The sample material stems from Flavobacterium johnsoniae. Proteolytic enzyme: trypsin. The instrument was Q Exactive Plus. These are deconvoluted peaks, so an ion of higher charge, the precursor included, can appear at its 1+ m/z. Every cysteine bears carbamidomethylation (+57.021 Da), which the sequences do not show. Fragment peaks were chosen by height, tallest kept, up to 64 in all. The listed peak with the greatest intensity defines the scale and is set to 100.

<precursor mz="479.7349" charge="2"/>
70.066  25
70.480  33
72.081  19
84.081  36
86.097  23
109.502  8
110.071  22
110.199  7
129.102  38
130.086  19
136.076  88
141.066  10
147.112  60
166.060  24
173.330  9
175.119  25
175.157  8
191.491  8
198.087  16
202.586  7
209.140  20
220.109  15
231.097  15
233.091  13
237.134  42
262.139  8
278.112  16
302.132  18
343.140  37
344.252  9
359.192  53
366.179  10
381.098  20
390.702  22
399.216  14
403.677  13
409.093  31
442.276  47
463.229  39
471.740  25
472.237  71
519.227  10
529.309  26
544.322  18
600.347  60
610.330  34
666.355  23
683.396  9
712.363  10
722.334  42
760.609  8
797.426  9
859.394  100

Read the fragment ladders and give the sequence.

The uncharged mass of the precursor at m/z 479.7349 (2+) is 957.455 Da.

y ions in order from the C-terminus, measured from water plus a proton (19.018):
y1 147.112: +128.094 = K
y2 262.139: +115.027 = D
y3 359.192: +97.053 = P
y? 722.334: +363.142 = a stretch that the mass alone does not identify
y? 859.394: +137.060 = H
Intact peptide (MH+) less the final y ion: 99.07 = V

With a proton (1.007) as the starting point, the b ladder from the N-terminus reads:
b2 237.134: +236.127 = a gap that fits H + V (order open)
b3 366.179: +129.045 = E

The complement of y 359.192 lies 234.10 from b 366.179: a gap that fits A + Y, or F + S, or H + P (order open)

What the steps support is VHE[234.10 Da]PDK; they leave the rest open.

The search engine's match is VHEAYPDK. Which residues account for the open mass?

234.10 Da is AY, whose residues add up to 234.100.
Total: 957.456 Da calculated, 957.455 Da from the precursor.

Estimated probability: 99%
Fragment annotation: 70.07 (imm. P); 72.08 (imm. V); 84.08 (imm. K-NH3); 110.07 (imm. H); 129.10 (y1-H2O); 130.09 (y1-NH3); 136.08 (imm. Y); 147.11 (y1); 209.14 (a2); 237.13 (b2); 262.14 (y2); 359.19 (y3); 366.18 (b3); 722.33 (y6); 859.39 (y7)